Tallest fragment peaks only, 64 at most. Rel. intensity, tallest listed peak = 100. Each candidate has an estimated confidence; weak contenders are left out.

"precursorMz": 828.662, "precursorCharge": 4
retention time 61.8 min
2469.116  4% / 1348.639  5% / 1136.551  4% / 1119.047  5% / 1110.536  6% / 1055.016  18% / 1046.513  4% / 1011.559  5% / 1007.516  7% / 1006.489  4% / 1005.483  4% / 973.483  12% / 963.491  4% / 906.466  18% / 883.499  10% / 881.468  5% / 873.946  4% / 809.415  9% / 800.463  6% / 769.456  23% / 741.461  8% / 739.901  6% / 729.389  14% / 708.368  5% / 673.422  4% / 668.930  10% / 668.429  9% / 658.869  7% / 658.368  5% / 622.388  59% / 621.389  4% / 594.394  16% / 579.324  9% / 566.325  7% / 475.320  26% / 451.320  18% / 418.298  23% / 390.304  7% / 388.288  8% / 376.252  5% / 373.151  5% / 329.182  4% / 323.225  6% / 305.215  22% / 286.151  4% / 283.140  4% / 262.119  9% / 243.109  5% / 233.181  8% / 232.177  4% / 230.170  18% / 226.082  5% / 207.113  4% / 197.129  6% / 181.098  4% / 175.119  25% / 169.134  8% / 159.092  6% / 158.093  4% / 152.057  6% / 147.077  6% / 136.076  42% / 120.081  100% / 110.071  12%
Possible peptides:
1. [+304.2071]-IGFFNQQYAEQLRM[+15.9949]EETPTEYLQR: 0.99
Mods: a TMTpro tag on the N-terminus and oxidation on M14 | Cleavages seen: 14 of 23 | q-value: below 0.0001 | Protein match: ATP-binding cassette sub-family F member 1 (ABCF1, Q8NE71) | Location: 690-713 | Taxon: Homo sapiens | Observed mass: 3310.619 Da
Peak assignments:
175.119 → y1
579.324 → y4
708.368 → y5
809.415 → y6
906.466 → y7
1007.516 → y8
1136.551 → y9
1005.483 → y16++
418.298 → b1
475.320 → b2
622.388 → b3
769.456 → b4
883.499 → b5
1011.559 → b6
158.093 → y1-NH3
286.151 → y2-NH3
1348.639 → y11-CH4SO
973.483 → y16-CH4SO++
390.304 → a1
594.394 → a3
741.461 → a4
243.109 → internal NQ
262.119 → internal FN
120.081 → imm F
136.076 → imm Y
305.215 → whole tag

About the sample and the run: The biological source of the sample is Homo sapiens. LNCaP nuclear lysates treated with RNA ligands; SPROX, TPP or triple helix pulldown; iFASP digestion, TMT 16-plex labelling, offline C18 cleanup; LC-MS/MS on Orbitrap Exploris 480. Protease for the digest: trypsin. Fragmentation: HCD; instrument: Orbitrap Exploris 480.